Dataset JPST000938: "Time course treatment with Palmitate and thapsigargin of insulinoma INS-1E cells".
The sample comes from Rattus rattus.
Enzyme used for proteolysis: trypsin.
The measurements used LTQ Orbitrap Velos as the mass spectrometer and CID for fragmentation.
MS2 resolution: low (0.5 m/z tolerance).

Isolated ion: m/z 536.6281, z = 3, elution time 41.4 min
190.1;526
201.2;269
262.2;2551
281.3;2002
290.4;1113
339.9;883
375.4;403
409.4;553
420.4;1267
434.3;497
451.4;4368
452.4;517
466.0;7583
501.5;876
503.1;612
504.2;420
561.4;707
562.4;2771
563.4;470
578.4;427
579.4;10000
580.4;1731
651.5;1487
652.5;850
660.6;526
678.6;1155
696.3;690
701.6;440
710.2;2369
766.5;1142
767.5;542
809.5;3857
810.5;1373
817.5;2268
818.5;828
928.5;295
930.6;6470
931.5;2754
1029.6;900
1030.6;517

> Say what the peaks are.
y1 +K[iTRAQ8plex]: 451.4
y2 +Q: 579.4
y2++: 290.4
y3 +V: 678.6
y3++: 339.9
y9++: 710.2
b1 +[Acetyl]-M[Oxidation]: 190.1
b6: 817.5
b6++: 409.4
b7 +L: 930.6
b7++: 466.0
b8 +V: 1029.6
y1-NH3: 434.3
y2-H2O: 561.4
y2-NH3: 562.4
y8-H2O++: 651.5
y1 13C: 452.4
y2-NH3 13C: 563.4
y2 13C: 580.4
b6 13C: 818.5
b7 13C: 931.5
b8 13C: 1030.6

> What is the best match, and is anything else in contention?
[Acetyl]-M[Oxidation]VDREQLVQK[iTRAQ8plex] (confident)

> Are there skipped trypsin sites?
1, on the C-terminal side of R4.

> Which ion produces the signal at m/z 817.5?
Ion: b6. m/z: 817.5. Corresponds to the first 6 residues (MVDREQ), charge 1+.

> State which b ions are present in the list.
b1, b6, b7 and b8.

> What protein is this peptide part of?
14-3-3 protein gamma (Ywhag, P61983, Rattus norvegicus), residues 1 to 10.